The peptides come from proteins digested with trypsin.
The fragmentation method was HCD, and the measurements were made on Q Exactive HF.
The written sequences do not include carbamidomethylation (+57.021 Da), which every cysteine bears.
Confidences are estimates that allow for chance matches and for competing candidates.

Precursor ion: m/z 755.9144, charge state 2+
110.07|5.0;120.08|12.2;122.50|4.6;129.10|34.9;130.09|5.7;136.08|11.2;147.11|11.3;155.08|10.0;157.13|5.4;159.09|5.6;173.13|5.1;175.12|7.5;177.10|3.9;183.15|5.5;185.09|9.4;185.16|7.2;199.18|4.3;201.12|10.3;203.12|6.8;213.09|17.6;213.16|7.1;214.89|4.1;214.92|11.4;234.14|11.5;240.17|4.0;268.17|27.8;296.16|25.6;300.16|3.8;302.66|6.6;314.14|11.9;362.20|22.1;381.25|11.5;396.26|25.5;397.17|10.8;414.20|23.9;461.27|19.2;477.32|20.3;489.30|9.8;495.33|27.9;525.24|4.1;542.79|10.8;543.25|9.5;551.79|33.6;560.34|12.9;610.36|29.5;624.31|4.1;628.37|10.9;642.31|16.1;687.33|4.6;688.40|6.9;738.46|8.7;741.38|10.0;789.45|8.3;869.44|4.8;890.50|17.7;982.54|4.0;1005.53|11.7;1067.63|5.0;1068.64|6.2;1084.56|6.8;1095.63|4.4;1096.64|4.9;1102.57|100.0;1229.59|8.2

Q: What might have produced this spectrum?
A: (pyro)-QLALPDTTQVVGASK
Assignment confidence: firm

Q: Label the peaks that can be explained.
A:
147.11 y1
234.14 y2
362.20 y4
461.27 y5
560.34 y6
688.40 y7
789.45 y8
890.50 y9
1005.53 y10
1102.57 y11
551.79 y11++
296.16 b3
129.10 y1-H2O
130.09 y1-NH3
1084.56 y11-H2O
542.79 y11-H2O++
268.17 a3
185.09 int(PD-CO)
213.09 int(PD)
314.14 int(PDT)
642.31 int(PDTTQV)

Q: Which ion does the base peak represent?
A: What appears at m/z 1102.57 is y11, namely the last 11 residues (PDTTQVVGASK), charge 1+.

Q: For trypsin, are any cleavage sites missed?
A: Zero.

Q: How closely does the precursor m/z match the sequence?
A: The computed m/z is 755.9092; the error is therefore +6.9 ppm.